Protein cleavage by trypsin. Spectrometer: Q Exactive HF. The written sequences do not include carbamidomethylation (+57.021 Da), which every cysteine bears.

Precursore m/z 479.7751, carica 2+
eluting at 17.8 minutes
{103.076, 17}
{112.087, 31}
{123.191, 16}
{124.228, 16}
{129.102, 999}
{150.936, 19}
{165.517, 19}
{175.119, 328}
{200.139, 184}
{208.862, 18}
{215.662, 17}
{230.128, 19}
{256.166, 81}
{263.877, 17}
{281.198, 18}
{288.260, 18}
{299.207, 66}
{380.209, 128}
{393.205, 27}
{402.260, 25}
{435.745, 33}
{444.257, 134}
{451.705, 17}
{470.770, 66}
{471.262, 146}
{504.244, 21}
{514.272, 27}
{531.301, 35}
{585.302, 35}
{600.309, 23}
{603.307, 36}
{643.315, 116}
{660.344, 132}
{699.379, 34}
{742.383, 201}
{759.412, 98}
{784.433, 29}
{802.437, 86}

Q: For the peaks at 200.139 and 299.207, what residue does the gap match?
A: For a gap of 99.068, the match is valine (V), with residue mass 99.068.

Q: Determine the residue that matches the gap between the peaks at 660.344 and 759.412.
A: Observed 99.068, residue mass 99.068, matched to valine (V).

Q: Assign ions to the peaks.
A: 175.119 [y1 +R] | 402.260 [y3 +AR] | 531.301 [y4 +E] | 660.344 [y5 +E] | 759.412 [y6 +V] | 380.209 [y6++] | 444.257 [y7++ +K] | 200.139 [b2 +AK] | 299.207 [b3 +V] | 784.433 [b7] | 514.272 [y4-NH3] | 643.315 [y5-NH3] | 742.383 [y6-NH3] | 435.745 [y7-NH3++] | 281.198 [b3-H2O] | 470.770 [prec-H2O++] | 471.262 [prec-NH3++] | 112.087 [immonium R-NH3]

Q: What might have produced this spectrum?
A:
1) AKVEEARR | very strong

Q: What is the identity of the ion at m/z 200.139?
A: m/z 200.139 is labelled b2, which refers to the first 2 residues (AK), charge 1+.

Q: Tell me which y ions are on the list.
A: y1, y3, y4, y5, y6 and y7.